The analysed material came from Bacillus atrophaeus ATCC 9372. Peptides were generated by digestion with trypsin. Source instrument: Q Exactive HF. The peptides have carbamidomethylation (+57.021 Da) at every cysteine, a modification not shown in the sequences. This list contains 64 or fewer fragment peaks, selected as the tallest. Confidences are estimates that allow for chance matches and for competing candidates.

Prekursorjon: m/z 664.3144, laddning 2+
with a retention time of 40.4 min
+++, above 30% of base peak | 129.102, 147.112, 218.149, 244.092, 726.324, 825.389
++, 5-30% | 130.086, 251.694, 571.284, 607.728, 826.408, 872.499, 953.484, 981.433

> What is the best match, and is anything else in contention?
DAGMKVTYDEAK, probability 99%

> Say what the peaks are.
147.11 -> y1+; 218.15 -> y2+; 726.32 -> y6+; 825.39 -> y7+; 953.48 -> y8+; 571.28 -> y10++; 244.09 -> b3+; 981.43 -> b9+; 129.10 -> y1-H2O+; 130.09 -> y1-NH3+

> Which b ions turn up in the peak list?
b3 and b9.

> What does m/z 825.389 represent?
Peak m/z 825.389 -> y7+: the last 7 residues (VTYDEAK), charge 1+.